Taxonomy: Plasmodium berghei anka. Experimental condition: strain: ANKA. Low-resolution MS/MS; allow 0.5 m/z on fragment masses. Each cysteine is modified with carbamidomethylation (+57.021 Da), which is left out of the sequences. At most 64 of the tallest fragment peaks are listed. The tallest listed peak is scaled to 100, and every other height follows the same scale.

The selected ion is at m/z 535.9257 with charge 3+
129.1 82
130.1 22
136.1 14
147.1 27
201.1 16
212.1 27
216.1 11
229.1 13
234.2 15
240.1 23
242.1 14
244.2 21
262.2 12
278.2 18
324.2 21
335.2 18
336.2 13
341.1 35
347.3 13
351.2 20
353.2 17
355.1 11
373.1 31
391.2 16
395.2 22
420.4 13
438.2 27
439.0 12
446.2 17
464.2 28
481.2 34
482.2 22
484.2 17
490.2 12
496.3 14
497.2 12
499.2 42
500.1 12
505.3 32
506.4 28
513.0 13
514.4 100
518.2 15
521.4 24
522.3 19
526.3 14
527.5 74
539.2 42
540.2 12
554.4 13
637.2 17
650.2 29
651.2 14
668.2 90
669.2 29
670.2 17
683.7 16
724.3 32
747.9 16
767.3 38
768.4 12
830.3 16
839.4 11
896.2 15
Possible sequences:
#1 EKLQPNEVETCMK - 98%
Chemical formula: C66H112N18O24S2; Calculated mass: 1604.7538 Da; Matched intensity: 37%; Bond coverage: 7 of 12; Observed mass: 1604.755 Da; Order taken from the database: E1-Q4, P5-E7
Ion assignments: 129.1 = y1-H2O, 147.1 = y1, 240.1 = b2-H2O, 278.2 = y2, 353.2 = b3-H2O, 420.4 = b7++, 438.2 = y3, 481.2 = b4-H2O, 499.2 = b4, 500.1 = b4 isotope, 539.2 = y4, 540.2 = y4 isotope, 554.4 = y9++, 650.2 = y5-H2O, 668.2 = y5, 669.2 = y5 isotope, 767.3 = y6, 768.4 = y6 isotope, 839.4 = b7